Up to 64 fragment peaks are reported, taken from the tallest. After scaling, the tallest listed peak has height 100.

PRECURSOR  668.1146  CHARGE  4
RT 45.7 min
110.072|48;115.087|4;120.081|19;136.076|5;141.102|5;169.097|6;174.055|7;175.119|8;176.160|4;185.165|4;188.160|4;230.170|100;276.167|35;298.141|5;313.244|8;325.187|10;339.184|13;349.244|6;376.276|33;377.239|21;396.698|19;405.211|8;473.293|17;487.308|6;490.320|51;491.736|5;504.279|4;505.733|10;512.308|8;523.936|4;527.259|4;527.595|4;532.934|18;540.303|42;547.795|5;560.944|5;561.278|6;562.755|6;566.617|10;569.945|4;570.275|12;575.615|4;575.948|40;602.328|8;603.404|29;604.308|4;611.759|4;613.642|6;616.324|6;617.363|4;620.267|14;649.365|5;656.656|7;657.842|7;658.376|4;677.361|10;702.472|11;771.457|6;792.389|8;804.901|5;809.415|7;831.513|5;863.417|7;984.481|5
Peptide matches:
1. (tmt)-FYHDW(diox)NDK(tmt)EIEVLNK(tmt) - probable, 90%
Chemical formula: C114[13C]12H188N25[15N]3O35 | Calculated mass: 2668.4106 Da | Cleavages seen: 14 of 14 | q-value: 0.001 | Protein match: Obg-like ATPase 1 (Ola1, Q9CZ30) | Taxon: Mus musculus | Stretches of unproven order: none
Identified fragments:
- 110.072: imm. H
- 120.081: imm. F
- 136.076: imm. Y
- 230.170: tag ion
- 339.184: b3++
- 349.244: a1
- 376.276: y1
- 377.239: b1
- 396.698: b4++
- 473.293: y2-NH3
- 487.308: int K(tmt)E
- 490.320: y2
- 505.733: b5++
- 512.308: a2
- 532.934: b8+++
- 540.303: b2
- 562.755: b6++
- 575.948: b9+++
- 603.404: y3
- 611.759: b7-NH3++
- 613.642: b10+++
- 620.267: b7++
- 649.365: a3
- 656.656: b11+++
- 677.361: b3
- 702.472: y4
- 792.389: b4
- 831.513: y5
- 863.417: b9++
- 984.481: b11++

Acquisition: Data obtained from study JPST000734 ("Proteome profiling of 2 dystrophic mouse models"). The sample material stems from Mus musculus. Sample details: strain: C57BL/6 background; material: tibialis anterior muscle; health: mixed: healthy and Duchenne muscular dystrophy models; time: 16 weeks of age; multiplexed genotypes: wild type, mdx, mdx52 (3 mice each); fraction: IEF fraction 72. Enzyme used for proteolysis: trypsin. The instrument was Q Exactive, and the fragmentation method was HCD.